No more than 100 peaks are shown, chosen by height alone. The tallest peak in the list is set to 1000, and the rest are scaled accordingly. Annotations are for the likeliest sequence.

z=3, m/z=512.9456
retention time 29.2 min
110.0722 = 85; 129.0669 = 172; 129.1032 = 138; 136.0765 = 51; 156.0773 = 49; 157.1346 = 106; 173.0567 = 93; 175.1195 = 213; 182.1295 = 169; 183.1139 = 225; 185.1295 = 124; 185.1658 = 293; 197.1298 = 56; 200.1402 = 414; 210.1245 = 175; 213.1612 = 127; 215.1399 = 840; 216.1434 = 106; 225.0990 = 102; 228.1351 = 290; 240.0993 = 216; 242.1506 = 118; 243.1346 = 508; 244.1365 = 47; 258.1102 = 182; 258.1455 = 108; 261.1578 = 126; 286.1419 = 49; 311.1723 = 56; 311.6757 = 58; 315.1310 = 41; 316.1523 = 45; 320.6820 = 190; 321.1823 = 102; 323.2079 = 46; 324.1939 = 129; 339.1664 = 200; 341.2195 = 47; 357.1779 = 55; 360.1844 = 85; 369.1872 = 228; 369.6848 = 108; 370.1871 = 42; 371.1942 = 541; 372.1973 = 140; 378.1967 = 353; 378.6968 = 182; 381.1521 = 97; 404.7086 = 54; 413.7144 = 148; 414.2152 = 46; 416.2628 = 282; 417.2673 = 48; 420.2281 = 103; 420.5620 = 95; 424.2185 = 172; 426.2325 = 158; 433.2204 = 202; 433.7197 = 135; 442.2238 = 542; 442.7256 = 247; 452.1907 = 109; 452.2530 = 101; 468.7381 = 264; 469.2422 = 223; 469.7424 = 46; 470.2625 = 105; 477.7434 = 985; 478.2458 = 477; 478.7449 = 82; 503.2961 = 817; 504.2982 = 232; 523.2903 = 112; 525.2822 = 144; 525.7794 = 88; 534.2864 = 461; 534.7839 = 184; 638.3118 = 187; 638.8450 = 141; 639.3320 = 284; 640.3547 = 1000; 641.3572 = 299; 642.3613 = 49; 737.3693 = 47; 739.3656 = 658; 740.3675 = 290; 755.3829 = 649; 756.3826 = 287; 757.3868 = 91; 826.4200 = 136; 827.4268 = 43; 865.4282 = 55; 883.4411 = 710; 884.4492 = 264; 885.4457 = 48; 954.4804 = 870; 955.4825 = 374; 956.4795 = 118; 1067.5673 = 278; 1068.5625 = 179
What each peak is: y6+ at 640.3547 | y10++ at 477.7434 | y10+ at 954.4804 | a2+ at 215.1399 | y5+ at 503.2961 | y9+ at 883.4411 | y7+ at 755.3829 | y9++ at 442.2238 | b3+ at 371.1942 | b2+ at 243.1346 | y10++ M+1 at 478.2458 | y11++ at 534.2864 | int QV-CO at 200.1402 | y10+ M+1 at 955.4825 | y7++ at 378.1967 | y6+ M+1 at 641.3572 | int VI-CO at 185.1658 | int QV at 228.1351 | y7+ M+1 at 756.3826 | y13-NH3++ at 639.3320 | y4+ at 416.2628 | y11+ at 1067.5673 | y10-H2O++ at 468.7381 | y9+ M+1 at 884.4492 | y9++ M+1 at 442.7256 | y5+ M+1 at 504.2982 | y7-H2O++ at 369.1872 | y10-H2O++ M+1 at 469.2422 | int EQ-H2O at 240.0993 | y1+ at 175.1195 | y9-H2O++ at 433.2204 | int EQV-H2O at 339.1664 | y6++ at 320.6820 | y11++ M+1 at 534.7839 | int EQ at 258.1102 | y7++ M+1 at 378.6968 | y11+ M+1 at 1068.5625 | int AG at 129.0669 | y8++ at 413.7144 | y11-H2O++ at 525.2822 | y13-H2O++ at 638.8450 | b3+ M+1 at 372.1973 | y8+ at 826.4200 | y9-H2O++ M+1 at 433.7197 | int VI at 213.1612 | int IA at 185.1295 | y10+ M+2 at 956.4795 | int IAG at 242.1506 | a2+ M+1 at 216.1434 | int IA-CO at 157.1346 | b4+ at 470.2625 | y6++ M+1 at 321.1823 | int HS at 225.0990 | b4-H2O+ at 452.2530 | int GAN(deam)H at 381.1521 | y7+ M+2 at 757.3868 | y11-H2O++ M+1 at 525.7794 | immonium H at 110.0722 | y10++ M+2 at 478.7449 | y6-H2O++ at 311.6757 | y9-H2O+ at 865.4282 | int EQV at 357.1779 | y8-H2O++ at 404.7086 | y6+ M+2 at 642.3613 | y9+ M+2 at 885.4457 | y4+ M+1 at 417.2673 | y7-H2O+ at 737.3693 | b2+ M+1 at 244.1365 | int QVI at 341.2195 | y8++ M+1 at 414.2152 | y10-H2O++ M+2 at 469.7424 | y8+ M+1 at 827.4268 | int AGAN(deam) at 315.1310
Candidates: {"LEQVIAGAN(deam)HSGAIR": "99%"}
Modifications: deamidation on N9
Formula: C65H109N21O22
Calculated monoisotopic mass: 1535.8056 Da
Protein: Paraneoplastic antigen Ma1 (PNMA1, Q8ND90)
Precursor neutral mass: 1535.815 Da
Stretches of unproven order: L1-E2, G12-I14

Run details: Derived from Homo sapiens. The digest was prepared with trypsin. The spectra were recorded with HCD fragmentation.